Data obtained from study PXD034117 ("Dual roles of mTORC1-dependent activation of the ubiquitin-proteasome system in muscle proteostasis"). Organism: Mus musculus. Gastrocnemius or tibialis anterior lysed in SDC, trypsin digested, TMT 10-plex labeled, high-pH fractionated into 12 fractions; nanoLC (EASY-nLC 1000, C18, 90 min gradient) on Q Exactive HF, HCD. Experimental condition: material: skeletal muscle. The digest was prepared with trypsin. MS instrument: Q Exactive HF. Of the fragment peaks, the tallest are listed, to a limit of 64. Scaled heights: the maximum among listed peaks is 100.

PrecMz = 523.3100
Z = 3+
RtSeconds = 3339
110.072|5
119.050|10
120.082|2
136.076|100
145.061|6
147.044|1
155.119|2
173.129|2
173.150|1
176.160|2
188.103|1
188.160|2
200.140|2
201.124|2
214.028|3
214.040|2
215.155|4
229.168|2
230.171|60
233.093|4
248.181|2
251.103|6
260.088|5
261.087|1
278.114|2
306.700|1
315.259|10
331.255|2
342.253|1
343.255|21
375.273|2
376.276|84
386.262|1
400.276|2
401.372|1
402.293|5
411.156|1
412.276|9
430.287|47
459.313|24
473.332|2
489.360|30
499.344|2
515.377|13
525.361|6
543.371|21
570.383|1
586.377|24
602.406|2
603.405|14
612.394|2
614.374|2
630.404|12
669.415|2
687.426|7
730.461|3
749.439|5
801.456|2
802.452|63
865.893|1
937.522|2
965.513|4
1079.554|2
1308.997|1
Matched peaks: [(376.276, "y1 +K(tmt)"), (489.360, "y2 +L"), (603.405, "y3 +N"), (343.255, "b1 +(tmt)-L"), (430.287, "b2 +S"), (543.371, "b3 +I"), (630.404, "b4 +S"), (687.426, "b5 +G"), (802.452, "b6 +D"), (965.513, "b7 +Y"), (1079.554, "b8 +N"), (586.377, "y3-NH3"), (749.439, "y4-NH3"), (412.276, "b2-H2O"), (525.361, "b3-H2O"), (612.394, "b4-H2O"), (669.415, "b5-H2O"), (315.259, "a1"), (402.293, "a2"), (515.377, "a3"), (602.406, "a4"), (937.522, "a7"), (145.061, "SG internal"), (173.129, "SI-CO internal"), (201.124, "SI internal"), (260.088, "SGD internal"), (278.114, "YN internal"), (136.076, "imm. Y"), (230.171, "tag ion")]
ID: (tmt)-LSISGDYNLK(tmt)
How sure: 99%
Close rivals: none close
Modifications: a TMT 6/10/11-plex tag on the N-terminus and a TMT 6/10/11-plex tag on K10
Monoisotopic mass: 1566.9023 Da
Precursor error: +3.7 ppm
Bonds covered: 9 of 9
Residues whose order the peaks leave open: none